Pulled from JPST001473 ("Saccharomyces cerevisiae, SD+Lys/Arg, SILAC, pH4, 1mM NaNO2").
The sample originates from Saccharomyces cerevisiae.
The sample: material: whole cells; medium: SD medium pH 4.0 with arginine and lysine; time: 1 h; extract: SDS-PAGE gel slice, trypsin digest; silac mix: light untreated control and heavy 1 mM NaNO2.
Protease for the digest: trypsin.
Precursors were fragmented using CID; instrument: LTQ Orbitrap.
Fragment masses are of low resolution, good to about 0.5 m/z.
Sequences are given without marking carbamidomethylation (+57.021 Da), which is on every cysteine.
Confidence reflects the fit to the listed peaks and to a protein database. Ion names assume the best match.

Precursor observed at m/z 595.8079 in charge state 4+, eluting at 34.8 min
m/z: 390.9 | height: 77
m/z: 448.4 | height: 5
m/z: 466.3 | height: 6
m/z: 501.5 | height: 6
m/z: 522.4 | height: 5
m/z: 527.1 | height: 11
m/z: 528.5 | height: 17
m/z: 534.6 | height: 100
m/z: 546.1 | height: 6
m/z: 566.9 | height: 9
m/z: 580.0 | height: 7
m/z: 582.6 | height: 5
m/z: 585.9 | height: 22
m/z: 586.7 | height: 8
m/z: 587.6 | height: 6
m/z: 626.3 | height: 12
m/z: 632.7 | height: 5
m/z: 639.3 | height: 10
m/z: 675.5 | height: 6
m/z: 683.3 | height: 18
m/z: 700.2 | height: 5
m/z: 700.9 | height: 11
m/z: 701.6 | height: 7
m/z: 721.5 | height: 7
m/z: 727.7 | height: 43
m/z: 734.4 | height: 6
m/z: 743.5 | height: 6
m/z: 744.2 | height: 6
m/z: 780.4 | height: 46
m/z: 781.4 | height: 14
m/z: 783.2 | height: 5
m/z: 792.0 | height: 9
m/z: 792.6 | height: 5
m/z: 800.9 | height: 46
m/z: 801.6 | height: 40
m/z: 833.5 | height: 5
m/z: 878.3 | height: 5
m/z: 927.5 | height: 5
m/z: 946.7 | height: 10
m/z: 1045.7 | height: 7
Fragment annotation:
534.6,b15(3+)
390.9,y7(2+)
800.9,b15(2+)
780.4,y7
727.7,y20(3+)
585.9,b17(3+)
683.3,y6
781.4,y7 isotope
626.3,y5
639.3,b18(3+)
792.0,b15-H2O(2+)
566.9,b16(3+)
466.3,y4
743.5,b14(2+)
734.4,b14-H2O(2+)
700.2,b13(2+)
Interpretation: SLGVKDTTHIKFASDPGCAFTK
Confidence in the match: very strong
PTMs: only the fixed ones
Elemental formula: C105H166N28O33S
Theoretical neutral mass: 2379.1893 Da
Mass error: +5.5 ppm
Matched intensity: 68%
Bond coverage: 7 of 21
Source protein: Peroxiredoxin AHP1 (AHP1, P38013)
Location: 103-124
Taxon: Saccharomyces cerevisiae